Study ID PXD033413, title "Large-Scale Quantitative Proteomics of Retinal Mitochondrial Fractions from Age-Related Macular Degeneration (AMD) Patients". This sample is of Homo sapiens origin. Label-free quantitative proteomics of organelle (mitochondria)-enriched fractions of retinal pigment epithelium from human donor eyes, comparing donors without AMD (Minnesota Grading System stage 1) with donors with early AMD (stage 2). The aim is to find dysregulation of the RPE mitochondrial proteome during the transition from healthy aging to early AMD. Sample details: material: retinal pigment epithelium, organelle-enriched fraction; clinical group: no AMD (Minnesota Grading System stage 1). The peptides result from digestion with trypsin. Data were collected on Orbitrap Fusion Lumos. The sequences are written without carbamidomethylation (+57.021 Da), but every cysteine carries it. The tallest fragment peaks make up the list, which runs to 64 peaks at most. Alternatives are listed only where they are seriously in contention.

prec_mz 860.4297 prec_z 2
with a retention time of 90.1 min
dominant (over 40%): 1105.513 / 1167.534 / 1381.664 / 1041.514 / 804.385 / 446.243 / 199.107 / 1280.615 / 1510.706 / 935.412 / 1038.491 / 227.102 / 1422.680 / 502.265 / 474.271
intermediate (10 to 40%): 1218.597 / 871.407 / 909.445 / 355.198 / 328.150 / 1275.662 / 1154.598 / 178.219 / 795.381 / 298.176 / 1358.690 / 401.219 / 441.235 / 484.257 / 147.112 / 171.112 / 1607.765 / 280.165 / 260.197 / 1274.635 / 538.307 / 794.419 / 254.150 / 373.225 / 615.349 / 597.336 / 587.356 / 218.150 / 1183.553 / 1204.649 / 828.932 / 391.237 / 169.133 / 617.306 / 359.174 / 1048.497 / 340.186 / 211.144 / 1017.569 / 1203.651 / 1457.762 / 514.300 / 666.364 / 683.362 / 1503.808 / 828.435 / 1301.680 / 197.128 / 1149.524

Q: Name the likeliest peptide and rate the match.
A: TPVGFIGLGNM(ox)GNPMAK (almost certain)

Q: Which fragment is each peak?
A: y1 147.112, a2 171.112, b2 199.107, y2 218.150, PVG internal 254.150, b3-H2O 280.165, b3 298.176, b4 355.198, PVGF internal 401.219, y4 446.243, a5 474.271, b5-H2O 484.257, b5 502.265, PVGFI internal 514.300, a6 587.356, b6-H2O 597.336, b6 615.349, y6 617.306, parent-CH4SO++ 828.435, parent-CH4SO++ 13C 828.932, y9-CH4SO 871.407, y9 935.412, y11-CH4SO 1041.514, y10 1048.497, y11 1105.513, y12-CH4SO 1154.598, y12 1218.597, y14-CH4SO 1358.690, y14 1422.680, y15-CH4SO 1457.762
Probable second peptide in the scan: IPETLEEDQQFMLK (2+, m/z 860.93): b2 211.144, y2 260.197, b3 340.186, y3 391.237, b4 441.235, y4 538.307, y5 666.364, b6 683.362, y6 794.419, y7 909.445, y8 1038.491, y9 1167.534, b10 1183.553, y10 1280.615, y11 1381.664, y12 1510.706, y13 1607.765